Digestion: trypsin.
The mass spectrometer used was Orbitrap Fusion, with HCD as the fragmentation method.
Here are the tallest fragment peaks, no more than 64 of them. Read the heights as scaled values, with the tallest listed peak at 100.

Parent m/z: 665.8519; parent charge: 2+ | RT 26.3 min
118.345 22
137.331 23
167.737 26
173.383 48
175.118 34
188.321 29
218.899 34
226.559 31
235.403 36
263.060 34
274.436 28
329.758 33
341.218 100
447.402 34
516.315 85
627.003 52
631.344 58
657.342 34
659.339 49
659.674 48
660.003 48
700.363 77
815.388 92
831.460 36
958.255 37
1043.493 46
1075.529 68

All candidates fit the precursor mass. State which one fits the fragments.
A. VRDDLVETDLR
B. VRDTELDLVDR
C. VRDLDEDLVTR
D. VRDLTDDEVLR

Final answer: D, VRDLTDDEVLR. Count of matched b and y ions: 3 for A, 2 for B, 2 for C and 7 for D.

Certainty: 0.99
Identified fragments:
175.12	y1 +R
516.32	y4 +EVL
631.34	y5 +D
1075.53	y9
700.36	b6
815.39	b7 +D
1043.49	b9 +EV
657.34	parent-NH3++